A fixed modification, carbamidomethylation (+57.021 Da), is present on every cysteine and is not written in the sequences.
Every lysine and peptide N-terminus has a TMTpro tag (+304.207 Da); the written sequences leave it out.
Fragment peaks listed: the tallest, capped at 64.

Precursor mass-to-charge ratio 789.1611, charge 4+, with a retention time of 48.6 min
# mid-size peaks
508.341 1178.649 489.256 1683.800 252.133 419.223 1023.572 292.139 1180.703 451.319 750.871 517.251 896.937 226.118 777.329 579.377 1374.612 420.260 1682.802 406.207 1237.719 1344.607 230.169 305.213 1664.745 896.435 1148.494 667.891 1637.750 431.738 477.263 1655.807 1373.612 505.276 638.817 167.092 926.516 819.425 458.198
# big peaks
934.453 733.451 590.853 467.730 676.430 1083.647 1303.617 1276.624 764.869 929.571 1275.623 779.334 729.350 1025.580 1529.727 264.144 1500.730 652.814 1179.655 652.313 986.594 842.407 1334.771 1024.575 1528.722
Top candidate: GDRGEN(+0.98)GSPGAPGAPGHPGPPGPVGPAGK - 99%
Theoretical neutral mass: 3152.6249 Da
Share of listed intensity explained: 70%
Bonds covered: 18 of 28
From protein: Collagen alpha-1(III) chain (COL3A1, P02461)
Taxon: Homo sapiens
Measured neutral mass: 3152.615 Da
Fragment assignments: 226.118 int. PGA; 252.133 int. PGP; 292.139 int. PGH; 305.213 tag ion; 406.207 int. PGPPG; 451.319 y1; 458.198 int. DRGE; 467.730 b6++; 477.263 b2; 505.276 int. PPGPVG; 508.341 y2; 517.251 int. PGAPGH; 579.377 y3; 590.853 y10++; 652.313 b11++; 652.814 b11++ isotope; 667.891 y12++; 676.430 y4; 729.350 b13++; 733.451 y5; 764.869 b14++; 819.425 b5; 929.571 y7; 934.453 b6; 986.594 y8; 1083.647 y9; 1180.703 y10; 1237.719 y11; 1275.623 a11; 1276.624 a11 isotope; 1303.617 b11; 1334.771 y12; 1500.730 a14; 1528.722 b14; 1529.727 b14 isotope; 1682.802 b16; 1683.800 b16 isotope

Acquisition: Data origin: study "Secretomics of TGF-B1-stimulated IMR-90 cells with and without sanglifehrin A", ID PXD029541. Organism: Homo sapiens. Digestion protease: trypsin.